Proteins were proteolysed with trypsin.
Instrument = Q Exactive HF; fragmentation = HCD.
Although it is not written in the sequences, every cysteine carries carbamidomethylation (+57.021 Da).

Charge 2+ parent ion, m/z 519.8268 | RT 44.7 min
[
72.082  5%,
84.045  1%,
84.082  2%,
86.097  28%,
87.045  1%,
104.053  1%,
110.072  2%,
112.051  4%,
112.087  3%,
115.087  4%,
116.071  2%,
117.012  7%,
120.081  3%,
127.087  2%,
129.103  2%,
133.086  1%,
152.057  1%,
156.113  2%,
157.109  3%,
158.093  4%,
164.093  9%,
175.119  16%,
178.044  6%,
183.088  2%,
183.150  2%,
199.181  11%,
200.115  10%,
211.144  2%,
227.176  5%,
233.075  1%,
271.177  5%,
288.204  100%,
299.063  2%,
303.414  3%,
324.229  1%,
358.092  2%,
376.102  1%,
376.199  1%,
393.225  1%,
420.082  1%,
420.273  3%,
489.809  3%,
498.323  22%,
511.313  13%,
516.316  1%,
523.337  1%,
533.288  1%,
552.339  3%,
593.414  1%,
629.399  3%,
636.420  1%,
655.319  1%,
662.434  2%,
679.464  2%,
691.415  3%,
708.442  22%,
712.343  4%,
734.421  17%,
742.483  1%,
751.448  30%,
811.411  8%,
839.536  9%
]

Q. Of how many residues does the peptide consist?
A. Number of residues: 8.

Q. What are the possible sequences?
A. (+43.01)-RPLLLDLR (confidence 0.85)

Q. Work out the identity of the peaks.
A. 86.097: immonium L/I, 112.087: immonium R-NH3, 157.109: y1-H2O+, 158.093: y1-NH3+, 175.119: y1+, 183.150: internal PL-CO, 199.181: internal LL-CO, 200.115: b1+, 211.144: internal PL, 227.176: internal LL, 271.177: y2-NH3+, 288.204: y2+, 324.229: internal PLL, 393.225: b3-NH3+, 420.273: y7++, 511.313: precursor-NH3++, 516.316: y4+, 523.337: b4+, 552.339: internal PLLLD, 629.399: y5+, 636.420: b5+, 734.421: b6-NH3+, 742.483: y6+, 751.448: b6+, 839.536: y7+

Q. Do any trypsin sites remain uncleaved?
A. None.